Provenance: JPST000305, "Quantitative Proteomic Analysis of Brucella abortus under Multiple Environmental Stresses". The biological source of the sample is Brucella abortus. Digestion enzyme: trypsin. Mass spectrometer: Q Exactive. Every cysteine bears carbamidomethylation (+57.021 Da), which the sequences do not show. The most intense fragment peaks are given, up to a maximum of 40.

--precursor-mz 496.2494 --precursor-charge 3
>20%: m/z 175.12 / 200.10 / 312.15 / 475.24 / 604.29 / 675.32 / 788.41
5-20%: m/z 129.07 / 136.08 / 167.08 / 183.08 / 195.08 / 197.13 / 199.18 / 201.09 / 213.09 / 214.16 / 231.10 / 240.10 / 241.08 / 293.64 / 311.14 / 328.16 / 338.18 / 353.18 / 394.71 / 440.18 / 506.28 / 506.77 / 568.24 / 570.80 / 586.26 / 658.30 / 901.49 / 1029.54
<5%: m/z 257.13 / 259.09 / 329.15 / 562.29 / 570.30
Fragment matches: 175.12 (y1); 475.24 (y3); 604.29 (y4); 675.32 (y5); 788.41 (y6); 394.71 (y6++); 901.49 (y7); 1029.54 (y8); 259.09 (b2); 293.64 (y4-H2O++); 658.30 (y5-NH3); 506.28 (y8-H2O++); 506.77 (y8-NH3++); 570.30 (y9-H2O++); 570.80 (y9-NH3++); 241.08 (b2-H2O); 440.18 (b4-H2O); 568.24 (b5-H2O); 231.10 (a2); 183.08 (int(EA-H2O)); 200.10 (int(AQ)); 201.09 (int(EA)); 257.13 (int(QQ)); 311.14 (int(EAQ-H2O)); 328.16 (int(AQQ)); 329.15 (int(EAQ)); 136.08 (Imm-Y)
Peptide call: EEAQQLLAEYHR
Chance of being right: 99%
Modified residues: none
Precursor error: +3.5 ppm
Matched intensity: 76%
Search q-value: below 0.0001
Taxon: Brucella abortus